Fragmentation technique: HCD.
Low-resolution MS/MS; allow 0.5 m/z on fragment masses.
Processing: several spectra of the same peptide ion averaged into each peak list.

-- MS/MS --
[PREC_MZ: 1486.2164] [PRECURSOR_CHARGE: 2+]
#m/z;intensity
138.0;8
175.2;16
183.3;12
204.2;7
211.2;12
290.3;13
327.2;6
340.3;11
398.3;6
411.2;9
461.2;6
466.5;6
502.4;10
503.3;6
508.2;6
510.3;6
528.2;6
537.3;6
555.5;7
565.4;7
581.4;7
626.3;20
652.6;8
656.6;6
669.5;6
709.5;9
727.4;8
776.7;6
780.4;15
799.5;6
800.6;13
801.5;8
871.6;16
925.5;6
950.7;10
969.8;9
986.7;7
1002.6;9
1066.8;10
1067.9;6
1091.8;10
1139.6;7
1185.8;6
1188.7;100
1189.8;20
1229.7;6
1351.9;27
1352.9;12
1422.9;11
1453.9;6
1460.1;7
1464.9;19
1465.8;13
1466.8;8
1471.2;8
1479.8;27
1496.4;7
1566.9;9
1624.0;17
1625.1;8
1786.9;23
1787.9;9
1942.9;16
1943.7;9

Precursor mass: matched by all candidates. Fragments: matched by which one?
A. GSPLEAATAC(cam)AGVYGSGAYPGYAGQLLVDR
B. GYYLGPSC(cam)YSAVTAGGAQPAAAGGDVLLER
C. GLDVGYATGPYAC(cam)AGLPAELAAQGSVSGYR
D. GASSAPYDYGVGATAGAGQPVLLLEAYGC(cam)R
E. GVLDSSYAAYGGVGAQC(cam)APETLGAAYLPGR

Best fit: A
For the b and y ions, the match counts are 18 for A, 3 for B, 4 for C, 5 for D and 3 for E.

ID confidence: near certain, 99%
Fragment matches: {"175.2": "y1", "290.3": "y2", "502.4": "y4", "800.6": "y7", "871.6": "y8", "1091.8": "y10", "1188.7": "y11", "1351.9": "y12", "1422.9": "y13", "1479.8": "y14", "1566.9": "y15", "1624.0": "y16", "1786.9": "y17", "1942.9": "y19", "555.5": "b6", "626.3": "b7", "727.4": "b8", "1185.8": "b13", "466.5": "b5-H2O", "537.3": "b6-H2O", "709.5": "b8-H2O", "780.4": "b9-H2O", "327.2": "a4", "801.5": "y7 isotope", "1189.8": "y11 isotope", "1352.9": "y12 isotope", "1625.1": "y16 isotope", "1787.9": "y17 isotope", "1943.7": "y19 isotope"}